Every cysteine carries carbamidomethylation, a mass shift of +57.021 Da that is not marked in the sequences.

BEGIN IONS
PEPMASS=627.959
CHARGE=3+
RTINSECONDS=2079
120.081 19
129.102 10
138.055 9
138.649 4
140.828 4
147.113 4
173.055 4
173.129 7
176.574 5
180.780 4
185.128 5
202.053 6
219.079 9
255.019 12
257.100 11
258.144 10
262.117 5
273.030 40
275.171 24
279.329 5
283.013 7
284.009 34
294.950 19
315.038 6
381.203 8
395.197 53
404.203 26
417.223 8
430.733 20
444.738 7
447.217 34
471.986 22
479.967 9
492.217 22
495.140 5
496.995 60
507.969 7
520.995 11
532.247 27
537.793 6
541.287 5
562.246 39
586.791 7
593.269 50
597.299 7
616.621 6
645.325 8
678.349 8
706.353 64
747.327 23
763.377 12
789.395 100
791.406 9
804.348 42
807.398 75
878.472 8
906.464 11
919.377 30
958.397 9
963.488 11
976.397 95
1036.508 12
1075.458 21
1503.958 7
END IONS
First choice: RGYDTLTVGDGGQDGDQK
Conf.: very strong
Other contenders: none
Modified residues: none | Share of listed intensity explained: 62% | Cleavages seen: 12 of 17 | Source protein: CUB and sushi domain-containing protein 2 (CSMD2, Q7Z408) | Protein's organism: Homo sapiens | Neutral mass: 1880.855 Da | Order not fixed by the main ion series: R1-D4, G12-Q13, G15-D16
Peak identities:
147.113 → y1
275.171 → y2
447.217 → y4
562.246 → y5
747.327 → y7
804.348 → y8
919.377 → y9
976.397 → y10
1075.458 → y11
492.217 → b4
593.269 → b5
706.353 → b6
807.398 → b7
404.203 → b7++
906.464 → b8
963.488 → b9
129.102 → y1-H2O
258.144 → y2-NH3
958.397 → y10-H2O
789.395 → b7-H2O
395.197 → b7-H2O++
444.738 → b8-H2O++
878.472 → a8
173.055 → int(GD)

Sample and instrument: Derived from Homo sapiens. MS/MS fragmentation: HCD.